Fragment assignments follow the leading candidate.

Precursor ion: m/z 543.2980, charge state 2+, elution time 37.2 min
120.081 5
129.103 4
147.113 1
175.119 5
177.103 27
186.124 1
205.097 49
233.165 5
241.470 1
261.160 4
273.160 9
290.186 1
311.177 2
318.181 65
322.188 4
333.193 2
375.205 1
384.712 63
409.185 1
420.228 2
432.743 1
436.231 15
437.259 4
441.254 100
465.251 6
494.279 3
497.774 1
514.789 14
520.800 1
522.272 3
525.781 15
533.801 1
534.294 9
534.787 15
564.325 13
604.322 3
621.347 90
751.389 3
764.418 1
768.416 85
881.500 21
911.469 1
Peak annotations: 175.119 -> y1, 322.188 -> y2, 436.231 -> y3, 564.325 -> y4, 621.347 -> y5, 311.177 -> y5^2, 768.416 -> y6, 384.712 -> y6^2, 881.500 -> y7, 441.254 -> y7^2, 514.789 -> y8^2, 205.097 -> b2, 318.181 -> b3, 465.251 -> b4, 522.272 -> b5, 604.322 -> y5-NH3, 751.389 -> y6-NH3, 432.743 -> y7-NH3^2, 177.103 -> a2, 290.186 -> a3, 494.279 -> a5, 534.294 -> p-H2O^2, 534.787 -> p-NH3^2, 186.124 -> int(GK), 233.165 -> int(FL-CO), 261.160 -> int(FL), 333.193 -> int(FGK), 120.081 -> F immonium
First choice: GFLFGKNFR - very strong, 99%
Theoretical neutral mass: 1084.5818 Da; Matched intensity: 93%; Backbone bonds with an ion: 8 of 8

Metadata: The sample: run type: standard. These are HCD spectra. Sample: chemically synthesised peptides.